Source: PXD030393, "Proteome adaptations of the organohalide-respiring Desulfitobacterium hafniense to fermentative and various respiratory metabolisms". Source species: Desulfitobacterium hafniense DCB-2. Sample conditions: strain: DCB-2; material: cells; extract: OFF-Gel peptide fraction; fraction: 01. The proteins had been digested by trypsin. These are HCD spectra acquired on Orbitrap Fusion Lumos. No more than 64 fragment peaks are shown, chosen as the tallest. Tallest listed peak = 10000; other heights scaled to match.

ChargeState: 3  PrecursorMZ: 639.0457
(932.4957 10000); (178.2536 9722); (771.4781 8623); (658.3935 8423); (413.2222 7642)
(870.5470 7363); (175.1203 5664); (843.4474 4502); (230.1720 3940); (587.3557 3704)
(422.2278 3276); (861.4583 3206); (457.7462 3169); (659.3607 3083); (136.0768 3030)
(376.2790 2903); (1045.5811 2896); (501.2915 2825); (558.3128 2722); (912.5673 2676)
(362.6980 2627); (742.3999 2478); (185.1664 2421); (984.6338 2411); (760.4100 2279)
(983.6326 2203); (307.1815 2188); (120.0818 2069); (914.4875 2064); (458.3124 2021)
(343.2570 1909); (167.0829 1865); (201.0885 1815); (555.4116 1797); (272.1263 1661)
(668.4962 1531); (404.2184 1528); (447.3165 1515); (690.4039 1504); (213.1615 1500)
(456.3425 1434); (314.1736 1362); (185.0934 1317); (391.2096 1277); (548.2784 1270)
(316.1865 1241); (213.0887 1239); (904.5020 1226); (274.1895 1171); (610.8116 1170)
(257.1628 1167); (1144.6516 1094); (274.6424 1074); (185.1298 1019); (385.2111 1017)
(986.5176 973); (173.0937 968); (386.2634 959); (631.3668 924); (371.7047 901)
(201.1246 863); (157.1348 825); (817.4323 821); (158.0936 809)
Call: [TMT6plex]-VGDGTTTAIVLAQ[Deamidated]ALVR (99%)
Molecular formula: C81[13C]4H148N21[15N]O27 | Precursor error: +8.5 ppm | Bonds covered: 14 of 16
What each peak is:
| m/z | ion |
|---|---|
| 157.1348 | int. AI-CO |
| 158.0936 | y(1)-NH3 |
| 173.0937 | int. TA |
| 175.1203 | y(1) |
| 185.1298 | int. AI |
| 185.1664 | int. IV-CO |
| 201.0885 | int. AQ[Deamidated] |
| 213.1615 | int. IV |
| 230.1720 | cleaved tag |
| 257.1628 | y(2)-NH3 |
| 272.1263 | int. AQ[Deamidated]A |
| 274.1895 | y(2) |
| 314.1736 | int. LAQ[Deamidated] |
| 385.2111 | int. LAQ[Deamidated]A |
| 386.2634 | b(2) |
| 458.3124 | y(4) |
| 501.2915 | b(3) |
| 558.3128 | b(4) |
| 587.3557 | y(5) |
| 631.3668 | a(5) |
| 658.3935 | y(6) |
| 659.3607 | b(5) |
| 742.3999 | b(6)-H2O |
| 760.4100 | b(6) |
| 771.4781 | y(7) |
| 843.4474 | b(7)-H2O |
| 861.4583 | b(7) |
| 870.5470 | y(8) |
| 904.5020 | a(8) |
| 914.4875 | b(8)-H2O |
| 932.4957 | b(8) |
| 983.6326 | y(9) |
| 984.6338 | y(9) M+1 |
| 1045.5811 | b(9) |
| 1144.6516 | b(10) |